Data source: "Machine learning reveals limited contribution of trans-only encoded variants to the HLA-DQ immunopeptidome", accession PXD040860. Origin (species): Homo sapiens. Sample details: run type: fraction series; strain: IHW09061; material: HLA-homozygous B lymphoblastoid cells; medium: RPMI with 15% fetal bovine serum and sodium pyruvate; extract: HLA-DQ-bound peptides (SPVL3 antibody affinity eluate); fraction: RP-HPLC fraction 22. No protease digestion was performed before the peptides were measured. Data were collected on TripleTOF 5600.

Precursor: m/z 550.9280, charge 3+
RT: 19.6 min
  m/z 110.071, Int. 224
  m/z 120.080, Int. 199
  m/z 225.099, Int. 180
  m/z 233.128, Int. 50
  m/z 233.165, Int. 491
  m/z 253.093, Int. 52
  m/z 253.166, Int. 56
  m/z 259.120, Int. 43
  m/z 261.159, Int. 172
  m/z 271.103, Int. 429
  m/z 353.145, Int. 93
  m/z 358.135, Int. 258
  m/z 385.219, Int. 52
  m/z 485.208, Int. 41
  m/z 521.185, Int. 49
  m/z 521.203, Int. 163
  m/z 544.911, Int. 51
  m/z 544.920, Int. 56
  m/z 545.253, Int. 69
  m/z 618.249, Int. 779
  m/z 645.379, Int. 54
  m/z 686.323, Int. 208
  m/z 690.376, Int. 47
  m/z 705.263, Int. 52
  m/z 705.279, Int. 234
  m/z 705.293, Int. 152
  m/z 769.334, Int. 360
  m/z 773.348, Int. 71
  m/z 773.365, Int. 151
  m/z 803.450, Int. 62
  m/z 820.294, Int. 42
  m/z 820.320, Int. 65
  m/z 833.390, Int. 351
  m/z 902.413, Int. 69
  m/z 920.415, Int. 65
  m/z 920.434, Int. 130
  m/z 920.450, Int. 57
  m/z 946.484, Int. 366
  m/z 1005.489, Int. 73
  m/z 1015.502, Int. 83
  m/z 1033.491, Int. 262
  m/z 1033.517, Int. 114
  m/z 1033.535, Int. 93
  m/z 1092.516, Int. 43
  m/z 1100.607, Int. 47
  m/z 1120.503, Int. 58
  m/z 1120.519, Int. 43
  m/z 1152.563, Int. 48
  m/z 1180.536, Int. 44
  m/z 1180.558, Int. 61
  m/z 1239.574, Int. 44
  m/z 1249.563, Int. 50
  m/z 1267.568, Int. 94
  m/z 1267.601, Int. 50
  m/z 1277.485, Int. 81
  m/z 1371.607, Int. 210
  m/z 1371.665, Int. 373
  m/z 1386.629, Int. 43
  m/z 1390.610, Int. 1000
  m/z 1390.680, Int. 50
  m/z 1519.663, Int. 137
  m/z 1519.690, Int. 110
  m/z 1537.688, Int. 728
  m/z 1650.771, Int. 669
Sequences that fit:
  IFLRDWDSPYSHD: firm, 99%
Monoisotopic mass: 1649.7474 Da; Error: +8.9 ppm; Share of listed intensity explained: 67%; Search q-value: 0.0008; From protein: 5'-3' exonuclease PLD3 (PLD3, Q8IV08); Observed mass: 1649.762 Da; Order taken from the database: R4-D5, H12-D13
Interpreted peaks: imm(H) at 110.071; imm(F) at 120.080; internal-SH at 225.099; a2 at 233.165; y2-H2O at 253.093; b2 at 261.159; y2 at 271.103; y6 2+ at 353.145; y3 at 358.135; internal-LRD at 385.219; internal-PYSH at 485.208; y4 at 521.203; precursor-H2O 3+ at 544.920; precursor-NH3 3+ at 545.253; y5 at 618.249; b5 at 645.379; y6 at 705.279; y12 2+ at 769.334; y7 at 820.320; b7 at 946.484; b8-H2O at 1015.502; b8 at 1033.517; y10 at 1277.485; y11 at 1390.610; y12-H2O at 1519.663; y12 at 1537.688; precursor at 1650.771